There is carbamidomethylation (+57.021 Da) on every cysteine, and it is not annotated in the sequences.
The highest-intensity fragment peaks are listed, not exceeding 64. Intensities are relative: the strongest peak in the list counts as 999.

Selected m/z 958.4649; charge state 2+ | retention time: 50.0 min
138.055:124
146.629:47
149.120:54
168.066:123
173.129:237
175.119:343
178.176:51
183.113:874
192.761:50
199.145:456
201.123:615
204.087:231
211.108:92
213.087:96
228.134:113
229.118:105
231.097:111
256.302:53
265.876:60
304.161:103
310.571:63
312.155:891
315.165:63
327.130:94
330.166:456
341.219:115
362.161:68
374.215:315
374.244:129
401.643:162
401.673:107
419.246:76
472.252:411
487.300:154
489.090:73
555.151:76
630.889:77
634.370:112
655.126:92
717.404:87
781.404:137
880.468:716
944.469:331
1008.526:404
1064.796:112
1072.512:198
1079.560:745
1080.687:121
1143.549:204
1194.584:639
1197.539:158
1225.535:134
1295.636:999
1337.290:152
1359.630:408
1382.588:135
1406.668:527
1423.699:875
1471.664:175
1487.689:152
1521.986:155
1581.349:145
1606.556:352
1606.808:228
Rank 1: VTEVQTDAQYM(ox)FLAQR (confidence 0.99)
Elemental formula: C83H130N22O28S
Intensity explained: 63%
Bond coverage: 12 of 15
Source protein: Spectrin beta chain (A0A3Q0KNV9)
Protein positions: 1133-1148
Taxon: Schistosoma mansoni
Measured neutral mass: 1914.915 Da
Residues the ladder does not order: V1-T2, T6-D7, A14-Q15
Identified fragments: y1 +R at 175.12, y3 +AQ at 374.22, y4 +L at 487.30, y5 +F at 634.37, y6 +M(ox) at 781.40, y7 +Y at 944.47, y8 +Q at 1072.51, y9 +A at 1143.55, y11 +TD at 1359.63, y12 +Q at 1487.69, b2 +VT at 201.12, b3 +E at 330.17, y6-CH4SO at 717.40, y7-CH4SO at 880.47, y8-CH4SO at 1008.53, y9-CH4SO at 1079.56, y10-CH4SO at 1194.58, y11-CH4SO at 1295.64, y12-CH4SO at 1423.70, b2-H2O at 183.11, b3-H2O at 312.16, a2 at 173.13

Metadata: The origin of the sample is Schistosoma mansoni. Peptides were generated by digestion with trypsin.